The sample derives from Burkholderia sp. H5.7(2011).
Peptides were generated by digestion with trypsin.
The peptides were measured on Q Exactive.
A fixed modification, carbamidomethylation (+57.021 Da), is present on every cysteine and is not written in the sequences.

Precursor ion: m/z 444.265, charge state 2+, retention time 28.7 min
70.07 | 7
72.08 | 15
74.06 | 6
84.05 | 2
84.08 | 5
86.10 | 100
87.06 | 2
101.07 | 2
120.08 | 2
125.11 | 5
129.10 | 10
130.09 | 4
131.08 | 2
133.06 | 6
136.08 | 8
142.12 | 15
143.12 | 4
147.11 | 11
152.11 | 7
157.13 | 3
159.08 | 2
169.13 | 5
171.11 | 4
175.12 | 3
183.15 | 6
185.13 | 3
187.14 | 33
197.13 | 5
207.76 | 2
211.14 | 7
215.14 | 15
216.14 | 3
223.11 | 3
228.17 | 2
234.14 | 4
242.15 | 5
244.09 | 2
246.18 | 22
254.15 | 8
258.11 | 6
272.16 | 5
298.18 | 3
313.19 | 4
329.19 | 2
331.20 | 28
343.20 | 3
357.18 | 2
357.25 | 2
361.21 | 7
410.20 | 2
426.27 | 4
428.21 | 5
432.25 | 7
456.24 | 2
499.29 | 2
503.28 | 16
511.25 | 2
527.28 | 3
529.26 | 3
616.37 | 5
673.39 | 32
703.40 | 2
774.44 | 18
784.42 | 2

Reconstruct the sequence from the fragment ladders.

The precursor has m/z 444.265 and charge 2+, which gives a neutral mass of 886.515 Da.

For the y series, read from the C-terminus and start from water plus a proton (19.018):
y1 147.11: +128.09 = K
y2 246.18: +99.07 = V
y3 361.21: +115.03 = D
y4 432.25: +71.04 = A
y5 503.28: +71.03 = A
y6 616.37: +113.09 = L/I
y7 673.39: +57.02 = G
y8 774.44: +101.05 = T
From the final y ion to the whole peptide (MH+): 113.08 = L/I

The b series is read from the N-terminus and starts from a proton (1.007):
b2 215.14: +214.13 = maybe L/I + T; order not shown
b3 272.16: +57.02 = G

matched_peptide = LTGLAADVK; calculated_mass = 886.512 Da. Caveat: nothing in these steps tells L from I.

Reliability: 99%
Fragment assignments: imm. V (72.08) | imm. T (74.06) | imm. K-NH3 (84.08) | imm. L/I (86.10) | y1-H2O (129.10) | y1-NH3 (130.09) | internal-TG-CO (131.08) | internal-GL-CO (143.12) | y1 (147.11) | internal-LA-CO (157.13) | internal-TG (159.08) | internal-GL (171.11) | internal-LA (185.13) | a2 (187.14) | b2-H2O (197.13) | b2 (215.14) | y2-H2O (228.17) | internal-GLA (242.15) | y2 (246.18) | b3-H2O (254.15) | internal-AAD (258.11) | b3 (272.16) | internal-GLAA (313.19) | y3-H2O (343.20) | internal-AADV (357.18) | y3 (361.21) | y4 (432.25) | y5 (503.28) | y6 (616.37) | y7 (673.39) | y8 (774.44)